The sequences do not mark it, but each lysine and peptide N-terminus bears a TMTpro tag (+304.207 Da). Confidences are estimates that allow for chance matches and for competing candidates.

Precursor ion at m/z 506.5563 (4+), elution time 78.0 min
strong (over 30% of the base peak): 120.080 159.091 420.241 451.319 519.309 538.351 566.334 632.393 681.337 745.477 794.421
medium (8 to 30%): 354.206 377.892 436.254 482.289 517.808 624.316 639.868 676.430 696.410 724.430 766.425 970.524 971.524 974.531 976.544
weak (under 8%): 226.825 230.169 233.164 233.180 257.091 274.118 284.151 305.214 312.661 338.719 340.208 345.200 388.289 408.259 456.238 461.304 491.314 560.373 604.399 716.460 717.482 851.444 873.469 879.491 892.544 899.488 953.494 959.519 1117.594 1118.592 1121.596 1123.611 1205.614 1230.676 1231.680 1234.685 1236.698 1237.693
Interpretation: DVILFPAMRPQK
Estimated confidence: very high
Elemental formula: C81[13C]14H157N19[15N]4O22S; Mass error: +0.8 ppm; Cleavages seen: 9 of 11; Residues whose order the peaks leave open: M8-R9, P10-Q11
Annotation: F immonium at 120.080, cleaved tag at 305.214, y3++ at 338.719, y7+++ at 377.892, y4-NH3++ at 408.259, b1 at 420.241, y1 at 451.319, PAMR internal at 456.238, y5++ at 482.289, a2 at 491.314, y6++ at 517.808, b2 at 519.309, y7++ at 566.334, a3 at 604.399, b3 at 632.393, y8++ at 639.868, y3 at 676.430, y9++ at 696.410, a4 at 717.482, b4 at 745.477, b5 at 892.544
Probable co-eluting peptide: MMGGLWSK, charge 3, m/z 506.62; its peaks: y2 at 538.351, b3 at 624.316, b4 at 681.337, y3 at 724.430, b5 at 794.421

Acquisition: Peptides were produced with trypsin as the protease. Instrument: Orbitrap Fusion Lumos.